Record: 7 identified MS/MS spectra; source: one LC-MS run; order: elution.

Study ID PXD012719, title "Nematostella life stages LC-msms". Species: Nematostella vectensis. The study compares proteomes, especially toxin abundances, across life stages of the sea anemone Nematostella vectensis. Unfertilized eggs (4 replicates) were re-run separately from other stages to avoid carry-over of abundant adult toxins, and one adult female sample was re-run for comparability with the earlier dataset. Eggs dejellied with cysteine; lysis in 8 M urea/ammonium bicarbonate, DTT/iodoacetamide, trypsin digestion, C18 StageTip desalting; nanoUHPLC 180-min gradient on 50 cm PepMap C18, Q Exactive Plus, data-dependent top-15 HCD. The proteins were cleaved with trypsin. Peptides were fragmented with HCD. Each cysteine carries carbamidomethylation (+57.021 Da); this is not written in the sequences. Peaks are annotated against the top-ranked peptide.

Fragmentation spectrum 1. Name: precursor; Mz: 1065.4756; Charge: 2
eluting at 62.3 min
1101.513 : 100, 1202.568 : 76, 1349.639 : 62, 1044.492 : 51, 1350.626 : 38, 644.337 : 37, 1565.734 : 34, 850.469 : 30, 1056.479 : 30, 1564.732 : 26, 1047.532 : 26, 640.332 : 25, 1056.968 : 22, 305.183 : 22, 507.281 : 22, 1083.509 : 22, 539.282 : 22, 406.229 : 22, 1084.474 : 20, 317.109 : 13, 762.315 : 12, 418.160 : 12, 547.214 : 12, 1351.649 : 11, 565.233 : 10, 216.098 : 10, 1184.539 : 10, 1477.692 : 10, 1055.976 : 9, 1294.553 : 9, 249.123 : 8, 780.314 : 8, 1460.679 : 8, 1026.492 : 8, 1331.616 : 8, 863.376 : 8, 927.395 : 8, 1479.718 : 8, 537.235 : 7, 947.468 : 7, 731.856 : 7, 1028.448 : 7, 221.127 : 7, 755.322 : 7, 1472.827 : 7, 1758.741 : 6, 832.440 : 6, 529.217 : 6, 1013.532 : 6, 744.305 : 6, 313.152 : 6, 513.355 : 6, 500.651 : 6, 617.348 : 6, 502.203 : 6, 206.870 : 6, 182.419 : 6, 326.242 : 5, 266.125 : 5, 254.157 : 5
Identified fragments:
* 216.10 = internal SQ
* 249.12 = internal TF
* 305.18 = y3
* 317.11 = b4
* 406.23 = y4
* 418.16 = b5
* 507.28 = y5
* 537.24 = a6
* 547.21 = b6-H2O
* 565.23 = b6
* 644.34 = y6
* 762.32 = b8-H2O
* 780.31 = b8
* 927.40 = b9
* 1026.49 = y10-H2O
* 1028.45 = b10
* 1044.49 = y10
* 1055.98 = prec-H2O(2+)
* 1056.48 = prec-NH3(2+)
* 1083.51 = y11-H2O
* 1084.47 = y11-NH3
* 1101.51 = y11
* 1184.54 = y12-H2O
* 1202.57 = y12
* 1331.62 = y13-H2O
* 1349.64 = y13
* 1460.68 = y14-NH3
* 1477.69 = y14
* 1564.73 = y15
* 1565.73 = y15 13C
Best match: GSGDTFSQFTGPSTDHTTGTK picked at isotope +1 99%
Monoisotopic mass: 2127.9345 Da; Bond coverage: 12 of 20; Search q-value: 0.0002; Protein: Uncharacterized protein (NEMVEDRAFT_v1g198667, A7RL30); Observed mass: 2128.937 Da (M+1 peak)

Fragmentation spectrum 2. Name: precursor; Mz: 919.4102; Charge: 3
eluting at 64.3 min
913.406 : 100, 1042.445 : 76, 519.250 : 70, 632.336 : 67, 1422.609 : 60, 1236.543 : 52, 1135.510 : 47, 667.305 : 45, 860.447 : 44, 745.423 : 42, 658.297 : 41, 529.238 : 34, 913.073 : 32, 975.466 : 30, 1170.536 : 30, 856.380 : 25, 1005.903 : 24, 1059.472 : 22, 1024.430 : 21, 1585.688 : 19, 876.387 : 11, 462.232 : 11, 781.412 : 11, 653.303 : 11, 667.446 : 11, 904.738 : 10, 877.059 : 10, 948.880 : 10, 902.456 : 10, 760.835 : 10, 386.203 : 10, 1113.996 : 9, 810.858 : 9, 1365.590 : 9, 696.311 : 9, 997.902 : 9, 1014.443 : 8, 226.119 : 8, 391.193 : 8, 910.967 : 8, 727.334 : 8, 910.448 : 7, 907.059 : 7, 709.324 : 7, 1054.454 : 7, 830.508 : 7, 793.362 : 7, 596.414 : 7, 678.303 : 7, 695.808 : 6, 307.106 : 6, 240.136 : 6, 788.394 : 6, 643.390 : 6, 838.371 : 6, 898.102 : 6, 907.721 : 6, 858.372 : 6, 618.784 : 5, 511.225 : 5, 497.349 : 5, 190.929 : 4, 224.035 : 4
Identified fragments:
* 391.19 = y3
* 462.23 = y4
* 511.23 = b5-H2O
* 519.25 = y5
* 529.24 = b5
* 618.78 = y11(2+)
* 632.34 = y6
* 658.30 = b12-H2O(2+)
* 667.31 = b12(2+)
* 695.81 = b13(2+)
* 696.31 = b13(2+) 13C
* 709.32 = b7-H2O
* 727.33 = b7
* 745.42 = y7
* 810.86 = b15(2+)
* 838.37 = b8-H2O
* 856.38 = b8
* 860.45 = y8
* 913.07 = prec-H2O(3+)
* 913.41 = b9
* 975.47 = y9
* 1005.90 = b18(2+)
* 1014.44 = a10
* 1024.43 = b10-H2O
* 1042.45 = b10
* 1114.00 = y20(2+)
* 1135.51 = y10
* 1170.54 = b11
* 1236.54 = y11
* 1365.59 = y12
* 1422.61 = y13
* 1585.69 = y14
Best match: EGGERPTEGEKYGETCDDILGATDR picked at isotope +1 99%
Monoisotopic mass: 2754.2039 Da; Bond coverage: 17 of 24; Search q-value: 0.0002; Protein: Talin (NEMVEDRAFT_v1g159935, A7RL15); Observed mass: 2755.209 Da (M+1 peak)

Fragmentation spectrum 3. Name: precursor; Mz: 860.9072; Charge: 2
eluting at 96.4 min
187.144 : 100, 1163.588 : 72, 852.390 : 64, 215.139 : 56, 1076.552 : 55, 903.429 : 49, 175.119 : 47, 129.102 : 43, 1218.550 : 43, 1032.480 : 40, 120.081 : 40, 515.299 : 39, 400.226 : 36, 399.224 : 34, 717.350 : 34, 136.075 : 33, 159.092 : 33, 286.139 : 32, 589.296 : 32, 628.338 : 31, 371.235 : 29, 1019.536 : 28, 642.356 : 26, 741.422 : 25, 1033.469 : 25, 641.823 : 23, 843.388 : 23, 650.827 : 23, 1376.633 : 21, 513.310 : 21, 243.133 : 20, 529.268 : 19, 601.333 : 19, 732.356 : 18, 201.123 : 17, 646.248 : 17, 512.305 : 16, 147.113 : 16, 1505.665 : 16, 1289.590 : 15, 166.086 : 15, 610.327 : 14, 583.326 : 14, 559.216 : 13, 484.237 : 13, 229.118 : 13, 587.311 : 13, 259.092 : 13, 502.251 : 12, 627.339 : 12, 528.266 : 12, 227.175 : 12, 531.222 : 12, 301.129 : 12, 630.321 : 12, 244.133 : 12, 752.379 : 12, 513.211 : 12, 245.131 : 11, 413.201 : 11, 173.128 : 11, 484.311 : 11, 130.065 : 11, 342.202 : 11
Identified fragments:
* 159.09 = W immonium
* 175.12 = y1
* 187.14 = a2
* 215.14 = b2
* 371.24 = y3
* 413.20 = b4-H2O
* 484.24 = b5-H2O
* 502.25 = b5
* 515.30 = y5
* 630.32 = y6
* 717.35 = y7
* 903.43 = y8
* 1032.48 = y9
* 1218.55 = y10
* 1289.59 = y11
* 1376.63 = y12
* 1505.67 = y13
Best match: TIESAWEWSDGSPVR picked at isotope +1 99%
Monoisotopic mass: 1718.7900 Da; Bond coverage: 11 of 14; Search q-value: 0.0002; Protein: Macrophage mannose receptor 1-like (NEMVEDRAFT_v1g196785, A7RGD7); Observed mass: 1719.800 Da (M+1 peak)

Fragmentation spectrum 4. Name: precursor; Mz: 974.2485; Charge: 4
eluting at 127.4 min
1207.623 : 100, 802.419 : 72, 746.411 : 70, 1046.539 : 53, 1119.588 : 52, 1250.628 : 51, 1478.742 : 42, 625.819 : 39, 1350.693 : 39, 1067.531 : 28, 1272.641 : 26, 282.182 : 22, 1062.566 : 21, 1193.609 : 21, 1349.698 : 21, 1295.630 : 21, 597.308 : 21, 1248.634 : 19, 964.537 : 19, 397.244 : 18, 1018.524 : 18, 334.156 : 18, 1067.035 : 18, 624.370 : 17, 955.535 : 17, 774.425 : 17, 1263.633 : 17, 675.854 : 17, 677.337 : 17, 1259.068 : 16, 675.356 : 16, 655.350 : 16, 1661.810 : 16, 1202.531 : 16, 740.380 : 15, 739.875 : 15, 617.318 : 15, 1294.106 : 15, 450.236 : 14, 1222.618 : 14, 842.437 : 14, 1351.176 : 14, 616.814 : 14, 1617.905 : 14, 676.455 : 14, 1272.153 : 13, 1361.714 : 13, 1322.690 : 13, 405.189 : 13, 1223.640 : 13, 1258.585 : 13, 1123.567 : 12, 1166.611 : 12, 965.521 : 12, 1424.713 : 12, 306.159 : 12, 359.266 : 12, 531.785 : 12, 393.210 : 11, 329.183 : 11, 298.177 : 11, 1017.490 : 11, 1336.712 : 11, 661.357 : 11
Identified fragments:
* 282.18 = internal PAI
* 359.27 = y3
* 450.24 = b9(2+)
* 531.79 = y9(2+)
* 597.31 = b11(2+)
* 616.81 = b12-H2O(2+)
* 617.32 = b12-H2O(2+) 13C
* 625.82 = b12(2+)
* 655.35 = b7
* 675.36 = b13(2+)
* 675.85 = b13(2+) 13C
* 739.88 = b14(2+)
* 740.38 = b14(2+) 13C
* 774.43 = a8
* 802.42 = b8
* 965.52 = y8
* 1017.49 = y18(2+)
* 1046.54 = b10
* 1062.57 = y9
* 1067.04 = y19(2+)
* 1067.53 = y19(2+) 13C
* 1119.59 = y10
* 1123.57 = y20(2+)
* 1193.61 = b11
* 1207.62 = y22(2+)
* 1248.63 = y11
* 1250.63 = b12
* 1263.63 = y23-NH3(2+)
* 1272.15 = y23(2+)
* 1322.69 = b25(2+)
* 1349.70 = b13
* 1350.69 = b13 13C
* 1361.71 = y12
* 1478.74 = b14
* 1661.81 = y15
Best match: TRPGAATFPFFGVEPAIVDEKGNELEGPCEGFLVIK picked at isotope +2 99%
Monoisotopic mass: 3890.9553 Da; Bond coverage: 18 of 35; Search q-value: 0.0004; Protein: acetate--CoA ligase (NEMVEDRAFT_v1g184779, A7S2B4); Observed mass: 3892.965 Da (M+2 peak)

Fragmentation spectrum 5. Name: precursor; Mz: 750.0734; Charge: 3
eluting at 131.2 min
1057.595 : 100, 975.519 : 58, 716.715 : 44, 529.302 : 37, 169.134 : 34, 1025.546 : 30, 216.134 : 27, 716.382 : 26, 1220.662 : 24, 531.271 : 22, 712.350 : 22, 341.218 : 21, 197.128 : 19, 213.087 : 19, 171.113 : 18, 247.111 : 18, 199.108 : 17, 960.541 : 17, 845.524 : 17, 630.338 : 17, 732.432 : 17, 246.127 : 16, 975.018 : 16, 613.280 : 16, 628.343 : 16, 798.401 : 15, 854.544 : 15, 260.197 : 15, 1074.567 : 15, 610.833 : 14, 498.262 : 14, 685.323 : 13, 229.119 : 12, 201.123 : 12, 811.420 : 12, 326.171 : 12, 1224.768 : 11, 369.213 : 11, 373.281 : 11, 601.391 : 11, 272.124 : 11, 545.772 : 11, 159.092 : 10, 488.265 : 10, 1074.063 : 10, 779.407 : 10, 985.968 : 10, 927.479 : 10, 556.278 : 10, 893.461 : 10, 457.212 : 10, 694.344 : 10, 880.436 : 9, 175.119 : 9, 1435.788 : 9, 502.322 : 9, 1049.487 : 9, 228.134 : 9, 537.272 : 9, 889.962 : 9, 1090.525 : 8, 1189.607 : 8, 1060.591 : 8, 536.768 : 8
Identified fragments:
* 169.13 = a2
* 171.11 = internal GL
* 197.13 = b2
* 199.11 = internal PT
* 201.12 = internal DL-CO
* 213.09 = internal PD
* 216.13 = internal SK
* 229.12 = internal DL
* 260.20 = y2
* 326.17 = internal PDL
* 369.21 = internal PTGL
* 373.28 = y3
* 457.21 = internal PDLM
* 502.32 = y4
* 529.30 = y9(2+)
* 556.28 = internal PDLMV
* 601.39 = y5
* 610.83 = y10(2+)
* 613.28 = internal PTGLED
* 685.32 = internal PDLMVE
* 694.34 = b7-H2O
* 712.35 = b7
* 716.38 = y19(3+)
* 716.72 = y19(3+) 13C
* 732.43 = y6
* 811.42 = b8
* 845.52 = y7
* 880.44 = b9-H2O
* 889.96 = y15(2+)
* 960.54 = y8
* 975.02 = y17(2+)
* 975.52 = y17(2+) 13C
* 1025.55 = y18(2+)
* 1057.60 = y9
* 1074.06 = y19(2+)
* 1074.57 = y19(2+) 13C
* 1189.61 = b11
* 1220.66 = y10
* 1435.79 = y12
Best match: VPTGLEDVSKYPDLMVELLK picked at isotope +2 99%
Monoisotopic mass: 2245.1916 Da; Bond coverage: 15 of 19; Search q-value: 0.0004; Protein: Dipeptidase (NEMVEDRAFT_v1g171453, A7SK00); Observed mass: 2247.198 Da (M+2 peak)

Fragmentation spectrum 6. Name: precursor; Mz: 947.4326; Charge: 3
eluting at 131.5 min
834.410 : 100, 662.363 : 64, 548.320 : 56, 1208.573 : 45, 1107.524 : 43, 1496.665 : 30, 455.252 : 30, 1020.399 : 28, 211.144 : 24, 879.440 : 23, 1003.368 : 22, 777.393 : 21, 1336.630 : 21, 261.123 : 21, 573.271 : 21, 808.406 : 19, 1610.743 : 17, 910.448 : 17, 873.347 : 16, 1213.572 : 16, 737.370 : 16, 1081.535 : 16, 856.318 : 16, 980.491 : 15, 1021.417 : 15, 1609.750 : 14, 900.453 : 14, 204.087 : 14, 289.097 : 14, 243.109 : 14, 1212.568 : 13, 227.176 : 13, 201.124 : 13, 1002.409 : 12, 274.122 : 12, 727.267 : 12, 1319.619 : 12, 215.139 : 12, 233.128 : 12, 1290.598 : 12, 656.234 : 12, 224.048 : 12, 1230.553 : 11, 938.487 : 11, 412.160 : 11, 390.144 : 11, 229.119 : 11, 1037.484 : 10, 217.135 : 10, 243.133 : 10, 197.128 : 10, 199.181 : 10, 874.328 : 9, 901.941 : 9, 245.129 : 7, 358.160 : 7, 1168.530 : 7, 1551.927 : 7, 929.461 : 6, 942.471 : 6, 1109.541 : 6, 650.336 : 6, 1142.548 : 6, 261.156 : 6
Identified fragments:
* 199.18 = internal IL-CO
* 211.14 = internal PI
* 217.14 = internal FP-CO
* 227.18 = internal IL
* 233.13 = internal PY-CO
* 243.11 = b2
* 245.13 = internal FP
* 261.12 = internal PY
* 274.12 = internal LC
* 289.10 = internal CQ
* 390.14 = internal CQT
* 412.16 = b3-NH3
* 548.32 = y4
* 656.23 = b5-NH3
* 662.36 = y5
* 727.27 = b6-NH3
* 777.39 = y6
* 834.41 = y7
* 856.32 = b7-NH3
* 873.35 = b7
* 901.94 = y15-NH3(2+)
* 910.45 = y15(2+)
* 1020.40 = b8
* 1107.52 = y9
* 1208.57 = y10
* 1230.55 = b10
* 1319.62 = y11-NH3
* 1336.63 = y11
* 1496.67 = y12
* 1609.75 = y13
* 1610.74 = y13 13C
Best match: QNWEDAEFPILCQTCLGDNPYIR picked at isotope +1 99%
Monoisotopic mass: 2838.2742 Da; Bond coverage: 12 of 22; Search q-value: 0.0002; Protein: Pre-mRNA-splicing factor RBM22 (NEMVEDRAFT_v1g914, A7SWC6); Observed mass: 2839.276 Da (M+1 peak)

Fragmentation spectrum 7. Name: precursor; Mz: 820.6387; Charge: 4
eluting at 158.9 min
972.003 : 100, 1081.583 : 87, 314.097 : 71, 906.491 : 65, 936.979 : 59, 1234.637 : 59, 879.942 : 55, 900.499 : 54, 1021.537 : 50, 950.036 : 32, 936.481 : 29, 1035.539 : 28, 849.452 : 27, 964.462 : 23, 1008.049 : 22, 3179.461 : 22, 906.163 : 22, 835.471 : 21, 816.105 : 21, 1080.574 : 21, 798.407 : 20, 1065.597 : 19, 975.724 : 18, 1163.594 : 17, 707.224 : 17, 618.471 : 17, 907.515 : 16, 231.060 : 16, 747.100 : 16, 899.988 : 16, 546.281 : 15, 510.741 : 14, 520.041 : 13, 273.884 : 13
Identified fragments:
* 798.41 = y14(2+)
* 835.47 = y7
* 879.94 = y15(2+)
* 906.49 = y8
* 936.48 = y16(2+)
* 936.98 = y16(2+) 13C
* 972.00 = y17(2+)
* 1021.54 = y18(2+)
* 1035.54 = y9
* 1163.59 = y10
* 1234.64 = y11
Best match: DVDSECSQDTVVALYDFVAQEAGELNFKK picked at isotope +2 90%
Monoisotopic mass: 3276.5133 Da; Bond coverage: 10 of 28; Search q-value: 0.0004; Protein: SH3 domain-containing protein (NEMVEDRAFT_v1g195585, A7T2F6); Observed mass: 3278.526 Da (M+2 peak)